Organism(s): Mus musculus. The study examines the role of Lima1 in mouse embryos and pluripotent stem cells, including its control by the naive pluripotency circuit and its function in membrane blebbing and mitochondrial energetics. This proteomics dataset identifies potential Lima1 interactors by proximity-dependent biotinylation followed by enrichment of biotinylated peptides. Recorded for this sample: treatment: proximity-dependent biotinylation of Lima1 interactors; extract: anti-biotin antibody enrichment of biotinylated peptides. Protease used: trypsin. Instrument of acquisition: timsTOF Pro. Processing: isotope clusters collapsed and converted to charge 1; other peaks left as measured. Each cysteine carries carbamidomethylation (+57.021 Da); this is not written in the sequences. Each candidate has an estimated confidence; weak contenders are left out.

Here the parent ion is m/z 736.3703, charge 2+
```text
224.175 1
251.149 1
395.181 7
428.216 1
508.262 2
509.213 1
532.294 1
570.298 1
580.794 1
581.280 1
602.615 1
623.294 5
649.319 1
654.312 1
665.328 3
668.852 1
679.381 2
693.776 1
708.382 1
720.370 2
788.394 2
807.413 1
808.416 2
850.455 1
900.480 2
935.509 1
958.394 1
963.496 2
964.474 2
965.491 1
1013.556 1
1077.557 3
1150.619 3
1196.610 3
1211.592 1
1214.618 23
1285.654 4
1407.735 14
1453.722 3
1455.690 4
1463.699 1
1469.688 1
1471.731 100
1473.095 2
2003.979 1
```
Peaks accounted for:
- y6, 665.328
- y9, 964.474
- y10, 1077.557
- y11, 1214.618
- y12, 1285.654
- b3, 395.181
- b4, 508.262
- b5, 623.294
- b7, 807.413
- b9, 963.496
- b11, 1211.592
- y9-CH4SO, 900.480
- y10-CH4SO, 1013.556
- y11-CH4SO, 1150.619
- y11-H2O, 1196.610
- b12-H2O(2+), 654.312
- a9, 935.509
- precursor, 1471.731
Candidate: WAHLDIAGVM[Oxidation]TNK
Confidence in the match: confident
Modified residues: oxidation on M10; Formula: C65H102N18O19S; Theoretical neutral mass: 1470.7289 Da; Precursor mass error: -2.0 ppm; Explained intensity: 75%; Cleavages seen: 8 of 12; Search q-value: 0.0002; From protein: Cytosol aminopeptidase (Lap3, Q9CPY7)